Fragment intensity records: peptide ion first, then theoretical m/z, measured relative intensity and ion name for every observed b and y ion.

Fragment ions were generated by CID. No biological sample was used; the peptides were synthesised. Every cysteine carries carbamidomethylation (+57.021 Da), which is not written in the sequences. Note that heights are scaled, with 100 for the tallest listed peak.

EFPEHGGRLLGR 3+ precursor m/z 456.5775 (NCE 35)
173.116 (1) [y3^2],
175.119 (2) [y1],
232.140 (3) [y2],
277.118 (10) [b2],
307.708 (1) [y5^2],
320.640 (1) [b5^2],
336.219 (3) [y6^2],
345.224 (3) [y3],
349.151 (1) [b6^2],
364.730 (100) [y7^2],
374.171 (1) [b3],
377.661 (2) [b7^2],
433.259 (15) [y8^2],
455.712 (1) [b8^2],
458.309 (1) [y4],
497.781 (7) [y9^2],
503.214 (2) [b4],
512.254 (1) [b9^2],
546.307 (75) [y10^2],
597.307 (2) [b11^2],
614.410 (2) [y5],
640.273 (2) [b5],
671.431 (1) [y6],
697.294 (1) [b6],
728.453 (1) [y7],
865.511 (1) [y8],
994.554 (1) [y9]

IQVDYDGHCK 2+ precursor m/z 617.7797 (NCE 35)
242.150 (29) [b2],
307.143 (7) [y2],
308.629 (1) [y5^2],
341.218 (6) [b3],
390.161 (1) [y6^2],
444.202 (2) [y3],
447.674 (3) [y7^2],
456.245 (5) [b4],
497.208 (8) [y8^2],
501.224 (15) [y4],
544.727 (1) [b9^2],
561.238 (17) [y9^2],
616.251 (1) [y5],
619.309 (1) [b5],
734.336 (5) [b6],
779.314 (20) [y6],
791.357 (1) [b7],
894.341 (42) [y7],
928.416 (7) [b8],
993.409 (100) [y8],
1088.447 (3) [b9],
1121.468 (1) [y9]

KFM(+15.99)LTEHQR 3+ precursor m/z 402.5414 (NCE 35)
175.119 (8) [y1],
220.622 (35) [y3^2],
276.171 (9) [b2],
285.143 (4) [y4^2],
303.178 (29) [y2],
319.173 (3) [b5^2],
335.667 (7) [y5^2],
423.206 (4) [b3],
440.236 (37) [y3],
452.223 (10) [b7^2],
465.727 (27) [y7^2],
516.253 (6) [b8^2],
536.290 (7) [b4],
539.261 (100) [y8^2],
569.279 (16) [y4],
637.338 (2) [b5],
670.327 (7) [y5],
766.380 (7) [b6],
783.411 (8) [y6],
903.439 (1) [b7],
930.446 (1) [y7]